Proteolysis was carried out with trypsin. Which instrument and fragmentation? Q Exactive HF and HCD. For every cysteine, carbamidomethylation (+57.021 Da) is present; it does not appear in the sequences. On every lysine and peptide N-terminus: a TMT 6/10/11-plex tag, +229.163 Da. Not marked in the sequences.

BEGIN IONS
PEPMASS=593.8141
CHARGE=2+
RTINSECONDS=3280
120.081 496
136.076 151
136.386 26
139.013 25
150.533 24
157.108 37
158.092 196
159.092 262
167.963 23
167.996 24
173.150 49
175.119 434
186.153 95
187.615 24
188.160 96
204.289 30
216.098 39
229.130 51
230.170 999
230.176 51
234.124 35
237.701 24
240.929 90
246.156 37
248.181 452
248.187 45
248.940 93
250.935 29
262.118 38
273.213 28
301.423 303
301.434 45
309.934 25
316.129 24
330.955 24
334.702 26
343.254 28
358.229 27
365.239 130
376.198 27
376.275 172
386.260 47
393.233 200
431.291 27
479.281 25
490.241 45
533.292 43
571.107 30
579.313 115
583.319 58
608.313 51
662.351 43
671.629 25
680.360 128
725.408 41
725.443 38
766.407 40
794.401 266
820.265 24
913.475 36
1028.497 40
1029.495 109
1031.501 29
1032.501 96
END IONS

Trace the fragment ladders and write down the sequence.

The neutral mass is 1185.614 Da for the 2+ precursor at m/z 593.8141.

For the y series, read from the C-terminus and start from water plus a proton (19.018):
y1 175.119: +156.101 = R
y2 246.156: +71.037 = A
y? 608.313: +362.157 = an unread stretch
Subtract the last y ion from the whole peptide (MH+): 578.31 = a gap consistent with W + Y, after taking off the terminal +229.16

Reading from the N-terminal end, the b series starts at a proton (1.007):
b1 393.233: +392.226 = Y with the terminal +229.16
b2 579.313: +186.080 = W
b3 680.360: +101.047 = T
b4 794.401: +114.041 = N
Remainder from the last b ion to MH+ minus water: 374.21 = an unread stretch

b 794.401 plus y 246.156 differs from the neutral mass plus two protons by 147.07 = F

With a calculated mass of 1185.613 Da, YWTNFAR is the matched peptide.

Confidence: 99%
Fragment annotation: 120.081 -> immonium F; 136.076 -> immonium Y; 157.108 -> y1-18; 158.092 -> y1-17; 159.092 -> immonium W; 175.119 -> y1; 216.098 -> internal-TN; 229.130 -> y2-17; 230.170 -> whole tag; 234.124 -> internal-NF-28; 246.156 -> y2; 262.118 -> internal-NF; 365.239 -> a1; 376.198 -> y3-17; 393.233 -> b1; 490.241 -> y4-17; 579.313 -> b2; 608.313 -> y5; 662.351 -> b3-18; 680.360 -> b3; 766.407 -> a4; 794.401 -> b4